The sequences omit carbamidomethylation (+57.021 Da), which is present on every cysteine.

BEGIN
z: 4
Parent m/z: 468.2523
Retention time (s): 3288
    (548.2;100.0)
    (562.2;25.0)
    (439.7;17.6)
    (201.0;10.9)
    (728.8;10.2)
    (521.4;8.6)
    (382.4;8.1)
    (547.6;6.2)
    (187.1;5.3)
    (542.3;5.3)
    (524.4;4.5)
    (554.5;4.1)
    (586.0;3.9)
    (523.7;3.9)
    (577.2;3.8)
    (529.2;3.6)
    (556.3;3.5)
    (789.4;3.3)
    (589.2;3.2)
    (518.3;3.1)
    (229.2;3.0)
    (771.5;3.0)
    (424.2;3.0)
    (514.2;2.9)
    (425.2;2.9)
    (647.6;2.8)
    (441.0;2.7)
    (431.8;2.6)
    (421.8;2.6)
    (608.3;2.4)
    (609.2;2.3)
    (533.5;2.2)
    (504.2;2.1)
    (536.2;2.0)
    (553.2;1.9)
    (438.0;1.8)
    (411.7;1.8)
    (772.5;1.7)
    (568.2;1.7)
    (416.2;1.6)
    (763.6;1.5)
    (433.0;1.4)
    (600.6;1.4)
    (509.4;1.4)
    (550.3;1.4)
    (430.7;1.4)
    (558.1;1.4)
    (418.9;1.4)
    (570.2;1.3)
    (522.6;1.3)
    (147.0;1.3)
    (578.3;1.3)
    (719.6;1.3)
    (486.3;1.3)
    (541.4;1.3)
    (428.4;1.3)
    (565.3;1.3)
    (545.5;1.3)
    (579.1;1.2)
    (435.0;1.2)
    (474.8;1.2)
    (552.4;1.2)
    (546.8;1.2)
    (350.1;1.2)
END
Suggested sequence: DLGYKCKLEPLKTHPA
Probability: 99%
Modifications: only the fixed ones
Formula: C84H136N22O24S
Calculated mass: 1868.9819 Da
Share of listed intensity explained: 53%
Bond coverage: 4 of 15
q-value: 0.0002
Organism: Schizosaccharomyces pombe
Measured neutral mass: 1868.980 Da
Residues whose order the peaks leave open: D1-L2, G3-K5, C6-E9, P10-H14, P15-A16
Marked peaks: [(187.1, "y2"), (382.4, "y7²⁺"), (647.6, "y11²⁺"), (548.2, "y14³⁺"), (229.2, "b2"), (577.2, "b5"), (554.5, "b9²⁺"), (562.2, "b14³⁺"), (201.0, "a2"), (578.3, "b5+i")]

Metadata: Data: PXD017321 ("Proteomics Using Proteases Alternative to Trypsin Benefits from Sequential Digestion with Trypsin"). In terms of species, the sample is from Schizosaccharomyces pombe OY26. Sample conditions: strain: oy26; material: whole cell lysate; extract: in-gel digest with AspN. Proteins were digested with Asp-N. Fragment spectra were generated by CID and measured on LTQ Orbitrap Elite. Fragments were measured at unit resolution, so match them within 0.5 m/z.